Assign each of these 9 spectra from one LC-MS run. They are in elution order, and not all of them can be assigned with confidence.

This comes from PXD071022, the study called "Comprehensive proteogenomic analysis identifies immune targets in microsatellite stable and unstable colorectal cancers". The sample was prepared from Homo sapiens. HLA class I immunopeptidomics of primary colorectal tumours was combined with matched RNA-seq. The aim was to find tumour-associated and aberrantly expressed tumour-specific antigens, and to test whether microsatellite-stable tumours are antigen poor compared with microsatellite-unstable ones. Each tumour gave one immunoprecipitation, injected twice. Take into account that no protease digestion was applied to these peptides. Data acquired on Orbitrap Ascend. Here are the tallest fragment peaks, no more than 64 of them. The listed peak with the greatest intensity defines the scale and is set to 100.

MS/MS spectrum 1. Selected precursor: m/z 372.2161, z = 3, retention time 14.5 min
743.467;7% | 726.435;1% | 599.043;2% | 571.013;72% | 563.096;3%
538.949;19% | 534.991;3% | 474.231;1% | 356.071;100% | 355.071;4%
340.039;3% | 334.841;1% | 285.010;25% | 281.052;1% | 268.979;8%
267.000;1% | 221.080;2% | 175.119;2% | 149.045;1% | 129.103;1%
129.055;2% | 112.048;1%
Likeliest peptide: RTSEPQLKR
Confidence: probable
Assignments: 175.119 -> y1 +R | 474.231 -> b4

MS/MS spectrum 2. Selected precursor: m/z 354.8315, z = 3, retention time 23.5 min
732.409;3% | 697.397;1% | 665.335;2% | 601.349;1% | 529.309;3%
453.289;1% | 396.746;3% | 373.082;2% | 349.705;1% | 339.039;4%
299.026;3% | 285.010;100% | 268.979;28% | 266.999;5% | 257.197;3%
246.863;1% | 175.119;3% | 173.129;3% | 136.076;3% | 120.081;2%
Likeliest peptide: MEHGATRNF
Confidence: uncertain
Assignments: 665.335 -> y6 | 120.081 -> immonium F

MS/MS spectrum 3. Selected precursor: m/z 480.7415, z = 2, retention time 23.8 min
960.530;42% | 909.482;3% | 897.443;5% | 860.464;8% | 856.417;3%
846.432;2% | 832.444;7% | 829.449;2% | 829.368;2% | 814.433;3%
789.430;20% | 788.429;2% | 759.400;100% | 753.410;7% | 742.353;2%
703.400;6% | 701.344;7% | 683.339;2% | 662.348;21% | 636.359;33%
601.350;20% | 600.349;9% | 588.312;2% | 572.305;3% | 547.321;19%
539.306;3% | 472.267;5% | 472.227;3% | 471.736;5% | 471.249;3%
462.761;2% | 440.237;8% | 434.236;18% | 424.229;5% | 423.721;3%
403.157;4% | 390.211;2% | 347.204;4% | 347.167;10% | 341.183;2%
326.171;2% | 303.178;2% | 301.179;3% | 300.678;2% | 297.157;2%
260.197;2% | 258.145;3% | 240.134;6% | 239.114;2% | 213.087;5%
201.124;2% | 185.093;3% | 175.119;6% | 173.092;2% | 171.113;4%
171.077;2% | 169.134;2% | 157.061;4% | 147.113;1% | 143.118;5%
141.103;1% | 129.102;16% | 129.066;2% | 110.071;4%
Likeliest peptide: NSPDISATR
Confidence: secure
Assignments: 175.119 -> y1 +R | 347.204 -> y3 +AT | 434.236 -> y4 +S | 547.321 -> y5 +I | 662.348 -> y6 +D | 759.400 -> y7 +P | 846.432 -> y8 +S | 423.721 -> y8^2+ | 471.736 -> precursor-H2O^2+ | 472.227 -> precursor-NH3^2+ | 326.171 -> PDI internal
Likely also present: VASTPISQR (2+), giving 171.113 -> b2 | 258.145 -> b3 | 303.178 -> y2 | 390.211 -> y3 | 600.349 -> y5 | 788.429 -> y7

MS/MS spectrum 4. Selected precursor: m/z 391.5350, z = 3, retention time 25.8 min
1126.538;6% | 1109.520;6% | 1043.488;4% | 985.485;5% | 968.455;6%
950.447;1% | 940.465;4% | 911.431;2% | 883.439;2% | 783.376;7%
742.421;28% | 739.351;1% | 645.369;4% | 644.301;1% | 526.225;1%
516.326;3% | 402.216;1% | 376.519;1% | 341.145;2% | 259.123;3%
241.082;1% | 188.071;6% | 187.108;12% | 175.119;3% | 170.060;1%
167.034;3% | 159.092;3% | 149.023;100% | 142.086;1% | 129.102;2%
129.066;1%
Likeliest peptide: DVTDPENVKR
Confidence: probable
Assignments: 175.119 -> y1 +R | 516.326 -> y4 +NVK | 645.369 -> y5 +E | 742.421 -> y6 +P | 187.108 -> a2 | 341.145 -> PEN internal

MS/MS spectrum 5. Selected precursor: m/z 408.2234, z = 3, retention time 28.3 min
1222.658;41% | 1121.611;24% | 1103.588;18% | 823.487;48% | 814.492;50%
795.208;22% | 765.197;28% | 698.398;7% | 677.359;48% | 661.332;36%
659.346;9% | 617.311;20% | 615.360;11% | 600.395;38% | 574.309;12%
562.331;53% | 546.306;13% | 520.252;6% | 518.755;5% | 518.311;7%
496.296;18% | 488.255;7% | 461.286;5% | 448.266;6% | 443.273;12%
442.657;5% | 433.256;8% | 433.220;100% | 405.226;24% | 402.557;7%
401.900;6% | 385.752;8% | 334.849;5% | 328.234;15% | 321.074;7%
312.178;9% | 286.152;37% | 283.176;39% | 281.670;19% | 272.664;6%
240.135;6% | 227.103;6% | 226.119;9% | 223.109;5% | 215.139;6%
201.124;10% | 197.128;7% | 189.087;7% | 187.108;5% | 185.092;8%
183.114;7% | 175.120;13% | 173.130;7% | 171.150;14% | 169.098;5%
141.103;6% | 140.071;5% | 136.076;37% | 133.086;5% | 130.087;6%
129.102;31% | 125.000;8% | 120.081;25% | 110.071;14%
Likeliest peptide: REFLDGTRKT
Confidence: secure
Assignments: 562.331 -> y5 | 281.670 -> y5^2+ | 677.359 -> y6 +D | 286.152 -> b2 +RE | 433.220 -> b3 +F | 546.306 -> b4 +L | 661.332 -> b5 +D | 488.255 -> b8^2+ +GTR | 1103.588 -> b9 +K | 272.664 -> y5-H2O^2+ | 659.346 -> y6-H2O | 405.226 -> a3 | 518.311 -> a4 | 1222.658 -> precursor | 443.273 -> GTRK internal | 120.081 -> immonium F

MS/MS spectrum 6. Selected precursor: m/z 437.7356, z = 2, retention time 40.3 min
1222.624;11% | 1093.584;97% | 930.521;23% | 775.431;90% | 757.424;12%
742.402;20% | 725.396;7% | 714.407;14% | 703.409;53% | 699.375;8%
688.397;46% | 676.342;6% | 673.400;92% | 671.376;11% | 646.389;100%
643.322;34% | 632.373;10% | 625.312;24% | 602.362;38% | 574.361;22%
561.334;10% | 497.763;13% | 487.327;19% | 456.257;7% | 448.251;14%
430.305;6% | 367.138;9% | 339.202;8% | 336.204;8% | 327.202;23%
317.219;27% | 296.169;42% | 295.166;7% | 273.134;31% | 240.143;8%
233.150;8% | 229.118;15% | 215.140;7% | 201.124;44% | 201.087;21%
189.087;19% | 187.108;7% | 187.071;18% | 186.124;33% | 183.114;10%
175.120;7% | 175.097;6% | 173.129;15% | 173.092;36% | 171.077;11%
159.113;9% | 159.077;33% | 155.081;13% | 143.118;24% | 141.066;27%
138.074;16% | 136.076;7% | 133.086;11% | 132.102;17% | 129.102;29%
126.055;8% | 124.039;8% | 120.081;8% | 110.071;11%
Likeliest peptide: GENSGIGKL
Confidence: probable
Assignments: 132.102 -> y1 +L | 317.219 -> y3 +GK | 430.305 -> y4 +I | 487.327 -> y5 +G | 574.361 -> y6 +S | 688.397 -> y7 +N | 187.071 -> b2 +GE | 671.376 -> y7-NH3 | 159.077 -> a2

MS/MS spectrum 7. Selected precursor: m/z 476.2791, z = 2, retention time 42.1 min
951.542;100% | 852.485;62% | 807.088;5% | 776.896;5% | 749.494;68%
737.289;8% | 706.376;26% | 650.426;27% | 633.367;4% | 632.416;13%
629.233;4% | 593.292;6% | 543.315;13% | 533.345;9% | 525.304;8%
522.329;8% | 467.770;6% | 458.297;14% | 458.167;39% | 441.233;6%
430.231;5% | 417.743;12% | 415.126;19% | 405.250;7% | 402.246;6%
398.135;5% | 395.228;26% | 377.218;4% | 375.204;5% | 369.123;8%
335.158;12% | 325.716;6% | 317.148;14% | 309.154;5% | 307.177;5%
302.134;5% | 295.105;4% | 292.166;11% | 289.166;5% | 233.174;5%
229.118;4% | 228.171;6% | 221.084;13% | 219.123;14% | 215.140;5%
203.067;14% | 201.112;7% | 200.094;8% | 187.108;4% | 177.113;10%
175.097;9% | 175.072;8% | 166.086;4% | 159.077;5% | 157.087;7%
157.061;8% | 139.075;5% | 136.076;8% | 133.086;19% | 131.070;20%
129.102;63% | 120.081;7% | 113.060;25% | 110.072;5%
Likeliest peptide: SDVKIYKV
Confidence: secure
Assignments: 522.329 -> y4 | 650.426 -> y5 +K | 325.716 -> y5^2+ | 749.494 -> y6 +V | 203.067 -> b2 +SD | 302.134 -> b3 +V | 430.231 -> b4 +K | 543.315 -> b5 +I | 706.376 -> b6 +Y | 417.743 -> b7^2+ +K | 228.171 -> y2-H2O | 525.304 -> b5-H2O | 175.072 -> a2 | 467.770 -> precursor-NH3^2+ | 405.250 -> KIY internal | 533.345 -> KIYK internal | 136.076 -> immonium Y

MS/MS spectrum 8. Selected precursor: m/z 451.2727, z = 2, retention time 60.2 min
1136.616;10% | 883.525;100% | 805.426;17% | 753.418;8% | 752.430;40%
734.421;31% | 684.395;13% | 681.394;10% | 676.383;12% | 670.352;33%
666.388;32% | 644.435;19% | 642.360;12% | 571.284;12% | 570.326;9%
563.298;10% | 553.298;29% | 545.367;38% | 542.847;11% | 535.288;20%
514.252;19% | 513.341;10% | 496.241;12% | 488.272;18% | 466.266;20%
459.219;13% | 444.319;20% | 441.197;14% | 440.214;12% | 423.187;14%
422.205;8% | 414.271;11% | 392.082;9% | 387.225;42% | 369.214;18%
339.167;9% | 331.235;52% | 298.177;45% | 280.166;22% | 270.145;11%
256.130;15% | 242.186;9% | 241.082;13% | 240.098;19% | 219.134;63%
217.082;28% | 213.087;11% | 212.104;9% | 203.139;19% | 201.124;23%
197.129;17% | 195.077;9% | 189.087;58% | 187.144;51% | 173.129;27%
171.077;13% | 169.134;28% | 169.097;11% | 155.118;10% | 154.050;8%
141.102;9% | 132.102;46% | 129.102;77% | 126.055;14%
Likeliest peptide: QEVTIKAL
Confidence: secure
Assignments: 132.102 -> y1 +L | 203.139 -> y2 +A | 331.235 -> y3 +K | 444.319 -> y4 +I | 545.367 -> y5 +T | 644.435 -> y6 +V | 240.098 -> b2-H2O | 241.082 -> b2-NH3 | 339.167 -> b3-H2O | 440.214 -> b4-H2O | 441.197 -> b4-NH3 | 553.298 -> b5-H2O | 681.394 -> b6-H2O | 752.430 -> b7-H2O | 753.418 -> b7-NH3 | 414.271 -> TIKA internal

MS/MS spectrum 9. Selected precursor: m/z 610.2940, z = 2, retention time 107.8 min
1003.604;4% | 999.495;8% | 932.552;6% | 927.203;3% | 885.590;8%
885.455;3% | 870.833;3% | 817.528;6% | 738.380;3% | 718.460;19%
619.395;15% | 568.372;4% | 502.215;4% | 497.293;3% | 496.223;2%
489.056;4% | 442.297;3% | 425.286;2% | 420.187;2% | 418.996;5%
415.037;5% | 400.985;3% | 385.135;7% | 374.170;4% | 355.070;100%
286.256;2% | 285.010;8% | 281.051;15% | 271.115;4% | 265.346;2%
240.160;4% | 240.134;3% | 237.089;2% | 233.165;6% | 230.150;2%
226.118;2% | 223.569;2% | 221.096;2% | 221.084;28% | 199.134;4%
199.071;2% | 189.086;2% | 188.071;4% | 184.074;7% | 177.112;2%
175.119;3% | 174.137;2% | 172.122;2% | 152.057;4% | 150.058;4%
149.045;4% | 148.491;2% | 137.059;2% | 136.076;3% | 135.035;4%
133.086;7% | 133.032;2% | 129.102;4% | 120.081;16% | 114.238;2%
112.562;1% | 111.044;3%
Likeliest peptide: KEFVFSFNAM
Confidence: probable
Assignments: 150.058 -> y1 +M | 221.096 -> y2 +A | 738.380 -> b6 | 885.455 -> b7 +F | 999.495 -> b8 +N | 240.134 -> b2-H2O | 230.150 -> a2 | 120.081 -> immonium F
Likely also present: ESADVVAFILR (2+), giving 175.119 -> y1 | 502.215 -> b5 | 619.395 -> y5 | 718.460 -> y6 | 817.528 -> y7 | 932.552 -> y8